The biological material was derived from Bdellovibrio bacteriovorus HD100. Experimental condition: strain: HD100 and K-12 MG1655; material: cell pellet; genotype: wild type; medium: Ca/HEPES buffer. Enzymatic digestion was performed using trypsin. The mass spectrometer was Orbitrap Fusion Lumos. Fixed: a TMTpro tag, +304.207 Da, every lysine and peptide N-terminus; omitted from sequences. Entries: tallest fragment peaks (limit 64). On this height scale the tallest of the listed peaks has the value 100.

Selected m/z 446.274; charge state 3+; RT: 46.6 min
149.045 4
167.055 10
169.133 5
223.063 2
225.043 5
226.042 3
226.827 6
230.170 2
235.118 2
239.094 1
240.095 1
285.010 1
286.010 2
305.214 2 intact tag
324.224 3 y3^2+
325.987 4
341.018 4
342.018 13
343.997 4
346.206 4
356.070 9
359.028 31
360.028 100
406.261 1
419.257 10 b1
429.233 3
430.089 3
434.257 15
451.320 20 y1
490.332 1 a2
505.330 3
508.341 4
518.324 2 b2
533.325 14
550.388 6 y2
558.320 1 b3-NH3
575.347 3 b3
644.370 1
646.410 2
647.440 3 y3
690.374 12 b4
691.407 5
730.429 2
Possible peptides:
- NVGDPVK (prob. 0.99)
PTMs: only the fixed ones
Theoretical neutral mass: 1335.8007 Da
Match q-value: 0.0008
Species: Bdellovibrio bacteriovorus
Order not fixed by the main ion series: none